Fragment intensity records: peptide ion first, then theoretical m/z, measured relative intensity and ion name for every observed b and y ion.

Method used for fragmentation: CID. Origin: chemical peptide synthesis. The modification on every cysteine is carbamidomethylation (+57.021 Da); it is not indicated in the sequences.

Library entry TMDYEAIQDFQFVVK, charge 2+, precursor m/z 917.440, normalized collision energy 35
345.250 4 y3
348.122 3 b3
492.318 20 y4
511.186 3 b4
562.311 2 y9(2+)
597.830 1 y10(2+)
620.377 11 y5
640.228 11 b5
662.351 1 y11(2+)
711.265 17 b6
743.882 4 y12(2+)
767.445 18 y6
801.396 3 y13(2+)
824.349 33 b7
866.916 1 y14(2+)
882.472 48 y7
952.408 12 b8
1010.531 100 y8
1067.435 8 b9
1123.615 48 y9
1194.652 45 y10
1214.503 8 b10
1323.694 16 y11
1342.562 18 b11
1486.758 4 y12
1489.630 12 b12
1588.699 19 b13
1601.785 5 y13
1687.767 20 b14

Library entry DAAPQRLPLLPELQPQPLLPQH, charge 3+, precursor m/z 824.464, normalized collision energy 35
258.108 1 b3
284.135 1 y2
304.182 1 y5(2+)
320.164 1 b6(2+)
352.708 1 y6(2+)
355.161 1 b4
381.188 29 y3
425.233 1 b8(2+)
465.264 15 y8(2+)
481.775 2 b9(2+)
483.220 1 b5
494.272 6 y4
529.293 3 y9(2+)
538.317 7 b10(2+)
585.835 2 y10(2+)
586.843 2 b11(2+)
607.356 1 y5
639.321 2 b6
650.356 1 y11(2+)
651.364 8 b12(2+)
698.883 50 y12(2+)
704.409 28 y6
707.906 17 b13(2+)
752.405 12 b7
755.425 8 y13(2+)
771.936 100 b14(2+)
811.967 3 y14(2+)
832.468 1 y7
849.458 1 b8
860.493 6 y15(2+)
884.491 27 b16(2+)
917.035 3 y16(2+)
929.520 90 y8
933.018 1 b17(2+)
962.542 10 b9
989.560 14 b18(2+)
995.086 1 y17(2+)
1057.579 7 y9
1075.626 56 b10
1094.628 1 b20(2+)
1107.641 6 y19(2+)
1158.657 5 b21(2+)
1170.663 2 y10
1172.679 1 b11
1178.679 1 y21(2+)
1299.706 1 y11
1301.721 2 b12
1396.758 7 y12
1414.805 3 b13
1509.842 1 y13
1542.864 11 b14
1767.975 1 b16
1833.063 1 y16

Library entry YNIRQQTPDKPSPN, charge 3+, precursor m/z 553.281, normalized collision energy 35
230.114 5 y2
271.650 1 y5(2+)
274.153 1 b4(2+)
278.114 13 b2
317.146 1 y3
338.182 1 b5(2+)
377.690 44 y7(2+)
391.198 4 b3
402.212 5 b6(2+)
414.198 3 y4
428.214 5 y8(2+)
452.735 75 b7(2+)
492.243 3 y9(2+)
501.262 1 b8(2+)
542.293 41 y5
547.299 1 b4
556.273 1 y10(2+)
558.775 1 b9(2+)
622.823 1 b10(2+)
634.323 15 y11(2+)
657.320 4 y6
671.349 1 b11(2+)
675.357 2 b5
690.865 21 y12(2+)
714.865 11 b12(2+)
747.887 9 y13(2+)
754.373 100 y7
763.392 1 b13(2+)
803.416 4 b6
855.421 6 y8
904.464 17 b7
983.479 1 y9
1111.538 1 y10
1116.543 1 b9

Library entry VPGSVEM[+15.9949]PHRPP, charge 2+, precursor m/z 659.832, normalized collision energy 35
197.128 1 b2
213.123 23 y2
254.150 2 b3
341.182 3 b4
369.224 22 y3
440.211 5 y7(2+)
440.250 5 b5
489.745 4 y8(2+)
506.283 4 y4
533.261 6 y9(2+)
553.774 27 b10(2+)
561.772 35 y10(2+)
569.293 10 b6
602.301 17 b11(2+)
603.336 52 y5
610.298 100 y11(2+)
716.328 23 b7
750.372 15 y6
813.381 3 b8
879.414 19 y7
950.440 20 b9
978.483 6 y8
1065.515 2 y9
1106.541 65 b10
1122.536 10 y10
1219.589 1 y11

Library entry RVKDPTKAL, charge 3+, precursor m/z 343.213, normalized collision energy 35
132.102 2 y1
166.121 1 y3(2+)
192.640 1 b3(2+)
203.139 1 y2
216.644 1 y4(2+)
250.153 100 b4(2+)
256.177 6 b2
265.171 34 y5(2+)
298.679 2 b5(2+)
322.684 4 y6(2+)
331.234 9 y3
349.203 1 b6(2+)
384.272 10 b3
413.251 5 b7(2+)
432.282 4 y4
436.266 1 y8(2+)
448.769 12 b8(2+)
499.299 17 b4
529.334 31 y5
596.352 1 b5
644.361 1 y6
697.399 1 b6
772.456 1 y7
825.494 1 b7

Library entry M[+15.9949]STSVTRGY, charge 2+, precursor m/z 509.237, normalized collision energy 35
182.081 35 y1
235.075 76 b2
239.103 18 y2
298.164 4 y5(2+)
336.122 19 b3
341.680 4 y6(2+)
390.189 18 b7(2+)
392.203 16 y7(2+)
395.204 36 y3
418.700 74 b8(2+)
423.154 10 b4
496.251 98 y4
522.223 12 b5
595.320 41 y5
623.271 7 b6
682.352 100 y6
779.372 24 b7
783.400 78 y7
836.393 25 b8
870.432 7 y8

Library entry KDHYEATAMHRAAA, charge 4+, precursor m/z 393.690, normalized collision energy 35
161.092 3 y2
182.089 4 b4(3+)
191.098 2 b3(2+)
225.103 1 b5(3+)
232.129 3 y3
243.127 1 y7(3+)
244.129 2 b2
263.148 13 y5(2+)
272.629 9 b4(2+)
276.810 3 y8(3+)
306.143 2 b8(3+)
328.668 31 y6(2+)
337.151 12 b5(2+)
349.824 17 b9(3+)
364.187 53 y7(2+)
381.188 48 b3
388.230 52 y4
397.857 12 y11(3+)
414.711 8 y8(2+)
423.193 3 b7(2+)
443.544 10 y12(3+)
450.229 100 y9(2+)
471.223 5 b12(3+)
481.886 63 y13(3+)
494.902 16 b13(3+)
514.751 41 y10(2+)
525.289 27 y5
596.282 8 y11(2+)
656.330 6 y6
673.294 2 b5
727.367 5 y7
899.452 2 y9
916.416 1 b8

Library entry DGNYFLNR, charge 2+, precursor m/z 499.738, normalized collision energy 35
173.056 2 b2
175.119 7 y1
275.161 1 y4(2+)
287.099 13 b3
289.162 28 y2
356.692 2 y5(2+)
402.246 64 y3
413.714 14 y6(2+)
442.225 5 y7(2+)
450.162 34 b4
549.314 100 y4
597.230 15 b5
710.314 7 b6
712.378 32 y5
824.357 3 b7
826.421 5 y6
883.442 2 y7

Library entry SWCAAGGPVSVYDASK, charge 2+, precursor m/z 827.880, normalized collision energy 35
234.145 1 y2
274.119 3 b2
305.182 4 y3
420.209 6 y4
434.149 9 b3
483.251 1 y9(2+)
505.186 8 b4
540.272 1 y11(2+)
576.224 17 b5
583.272 20 y5
611.309 2 y13(2+)
633.245 10 b6
682.341 11 y6
690.266 13 b7
691.324 45 y14(2+)
769.373 29 y7
868.441 8 y8
886.388 11 b9
965.494 42 y9
973.420 4 b10
1022.515 48 y10
1072.488 8 b11
1079.537 100 y11
1150.574 46 y12
1221.611 32 y13
1235.551 7 b12
1350.578 4 b13
1381.642 7 y14
1421.615 6 b14
1508.647 5 b15